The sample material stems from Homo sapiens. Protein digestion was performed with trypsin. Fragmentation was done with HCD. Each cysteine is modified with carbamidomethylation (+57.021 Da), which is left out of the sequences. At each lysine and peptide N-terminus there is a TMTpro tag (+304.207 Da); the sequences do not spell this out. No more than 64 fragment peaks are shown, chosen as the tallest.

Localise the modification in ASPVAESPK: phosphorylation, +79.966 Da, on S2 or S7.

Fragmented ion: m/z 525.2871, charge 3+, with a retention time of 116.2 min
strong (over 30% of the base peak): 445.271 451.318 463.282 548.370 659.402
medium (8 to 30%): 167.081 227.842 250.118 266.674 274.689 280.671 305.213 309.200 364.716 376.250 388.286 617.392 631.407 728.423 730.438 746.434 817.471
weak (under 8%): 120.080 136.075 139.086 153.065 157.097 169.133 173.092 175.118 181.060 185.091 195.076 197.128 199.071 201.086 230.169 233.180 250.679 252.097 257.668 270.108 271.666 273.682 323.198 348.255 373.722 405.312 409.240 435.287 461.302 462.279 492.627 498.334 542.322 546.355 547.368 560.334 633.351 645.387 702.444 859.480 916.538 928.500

Putting the modification on S7 matches b2 at 463.282, b4 at 659.402 and b5 at 730.438; putting it on S2 does not. ASPVAES(ph)PK, with S7 as the site.

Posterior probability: 99%
Identified fragments:
m/z 463.28: b2
m/z 451.32: y1
m/z 659.40: b4
m/z 548.37: y2
m/z 445.27: b2-H2O
m/z 376.25: b1
m/z 274.69: y2(2+)
m/z 631.41: a4
m/z 730.44: b5
m/z 305.21: intact tag
m/z 167.08: int SP-H2O
m/z 817.47: y5-H3PO4
m/z 746.43: y4-H3PO4
m/z 617.39: y3-H3PO4
m/z 309.20: y3-H3PO4(2+)
m/z 157.10: int SP-CO
m/z 928.50: b7-H3PO4
m/z 435.29: a2
m/z 348.26: a1
m/z 169.13: int PV-CO
m/z 492.63: precursor-H3PO4(3+)
m/z 702.44: a5
m/z 201.09: int AE
m/z 185.09: int SP
m/z 859.48: b6
m/z 560.33: b3
m/z 542.32: b3-H2O
m/z 173.09: int AE-CO
m/z 373.72: y4-H3PO4(2+)
m/z 409.24: y5-H3PO4(2+)
m/z 197.13: int PV
m/z 916.54: y6-H3PO4